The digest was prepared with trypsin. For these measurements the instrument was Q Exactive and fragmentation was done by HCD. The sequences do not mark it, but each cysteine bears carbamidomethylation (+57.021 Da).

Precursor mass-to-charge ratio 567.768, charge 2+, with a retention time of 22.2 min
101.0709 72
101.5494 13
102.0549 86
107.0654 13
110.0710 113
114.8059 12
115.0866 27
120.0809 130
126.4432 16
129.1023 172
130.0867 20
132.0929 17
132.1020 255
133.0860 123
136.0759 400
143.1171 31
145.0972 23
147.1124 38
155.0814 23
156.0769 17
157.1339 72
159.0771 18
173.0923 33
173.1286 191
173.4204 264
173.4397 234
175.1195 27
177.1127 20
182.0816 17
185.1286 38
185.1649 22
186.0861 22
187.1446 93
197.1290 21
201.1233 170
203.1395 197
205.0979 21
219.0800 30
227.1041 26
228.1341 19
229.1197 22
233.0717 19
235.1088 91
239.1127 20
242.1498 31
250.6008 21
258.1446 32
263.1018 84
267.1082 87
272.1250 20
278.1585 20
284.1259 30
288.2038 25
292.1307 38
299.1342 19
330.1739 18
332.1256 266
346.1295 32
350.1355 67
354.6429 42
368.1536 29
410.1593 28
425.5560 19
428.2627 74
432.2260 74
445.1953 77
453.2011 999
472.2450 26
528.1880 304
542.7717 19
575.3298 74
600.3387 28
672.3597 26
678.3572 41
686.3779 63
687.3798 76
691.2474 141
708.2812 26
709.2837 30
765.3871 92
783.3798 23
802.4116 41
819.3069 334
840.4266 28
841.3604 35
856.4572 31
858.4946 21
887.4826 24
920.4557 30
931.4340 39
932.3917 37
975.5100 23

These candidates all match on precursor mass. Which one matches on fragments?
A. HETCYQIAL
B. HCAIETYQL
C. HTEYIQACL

HETCYQIAL, listed as A.

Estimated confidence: very high
Annotated peaks: immonium Q = 101.0709, immonium E = 102.0549, immonium H = 110.0710, y1 = 132.1020, immonium Y = 136.0759, y2-H2O = 185.1286, y2 = 203.1395, a2 = 239.1127, b2 = 267.1082, b5^2+ = 346.1295, b3 = 368.1536, b6^2+ = 410.1593, b4 = 528.1880, b5 = 691.2474, b6 = 819.3069, b7 = 932.3917